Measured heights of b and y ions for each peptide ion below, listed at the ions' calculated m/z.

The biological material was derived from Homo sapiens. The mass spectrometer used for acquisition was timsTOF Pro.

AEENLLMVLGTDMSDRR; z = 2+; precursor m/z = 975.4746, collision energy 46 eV
331.220 100 y2
444.173 50 b4
557.257 65 b5
664.320 28 y5
670.341 78 b6
801.381 12 b7
900.450 44 b8
937.416 24 y8
1050.500 27 y9
1149.568 34 y10

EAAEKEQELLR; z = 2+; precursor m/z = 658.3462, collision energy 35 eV
201.087 100 b2
272.124 53 b3
401.167 36 b4
529.262 38 b5
658.304 34 b6
658.388 56 y5
787.431 25 y6
915.526 11 y7
1028.490 44 b9
1044.568 19 y8
1115.605 10 y9
1141.573 8 b10
1186.643 43 y10

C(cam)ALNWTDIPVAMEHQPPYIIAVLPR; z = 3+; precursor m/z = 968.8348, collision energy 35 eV
232.075 76 b2
345.159 100 b3
385.256 26 y3
459.202 14 b4
645.281 70 b5
668.445 30 y6
746.329 51 b6
832.453 27 y14^2+
861.356 40 b7
883.903 43 b15^2+
966.032 45 y17^2+
974.440 31 b8
1071.493 61 b9
1080.088 30 y19^2+
1119.030 12 b19^2+
1130.612 35 y20^2+
1223.651 54 y21^2+
1280.673 45 y22^2+

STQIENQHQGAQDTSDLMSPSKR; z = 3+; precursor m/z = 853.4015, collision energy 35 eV
317.146 77 b3
430.230 77 b4
574.331 66 y5
597.779 38 b11^2+
618.798 88 y11^2+
705.371 38 y6
933.482 52 y8
938.433 60 b8
1000.466 54 y18^2+
1020.514 49 y9
1064.987 71 y19^2+
1121.530 100 y20^2+
1185.559 15 y21^2+

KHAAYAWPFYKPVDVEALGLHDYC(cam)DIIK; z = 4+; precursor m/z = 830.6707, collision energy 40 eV
260.197 100 y2
266.161 54 b2
337.198 54 b3
408.235 29 b4
463.238 100 b8^2+
532.247 46 y8^2+
571.299 34 b5
617.300 14 y10^2+
618.303 48 b10^2+
642.336 56 b6
682.351 67 b11^2+
811.402 30 y6
823.416 100 y14^2+
828.415 50 b7
926.429 26 y7
930.464 25 y16^2+
978.990 70 y17^2+
1043.038 46 y18^2+
1072.536 12 b9
1072.552 12 b19^2+
1124.570 71 y19^2+
1129.094 12 b20^2+
1198.104 18 y20^2+
1233.593 31 y10
1235.600 30 b10
1246.630 58 y21^2+
1339.670 89 y22^2+

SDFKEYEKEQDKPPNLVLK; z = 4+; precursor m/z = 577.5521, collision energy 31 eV
260.197 42 y2
304.140 35 b5^2+
359.265 55 y3
390.753 100 y7^2+
454.800 35 y8^2+
472.349 46 y4
478.230 31 b4
512.313 58 y9^2+
578.761 69 b9^2+
586.392 8 y5
607.272 47 b5
640.864 34 y11^2+
642.791 21 b10^2+
683.445 80 y6
700.304 23 b11^2+
704.912 58 y12^2+
769.433 40 y13^2+
770.336 18 b6
780.498 84 y7
850.965 21 y14^2+
899.378 31 b7
908.593 26 y8
918.426 35 b15^2+
974.968 19 b16^2+
1023.620 26 y9
1024.502 21 b17^2+
1027.473 18 b8
1151.678 8 y10
1156.516 10 b9
1284.574 18 b10

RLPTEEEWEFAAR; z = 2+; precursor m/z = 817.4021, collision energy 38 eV
464.262 100 y4
593.304 52 y5
597.336 56 b5
726.378 30 b6
779.383 53 y6
855.421 11 b7
908.426 24 y7
1037.469 66 y8
1170.543 30 b9
1317.611 36 b10
1364.612 11 y11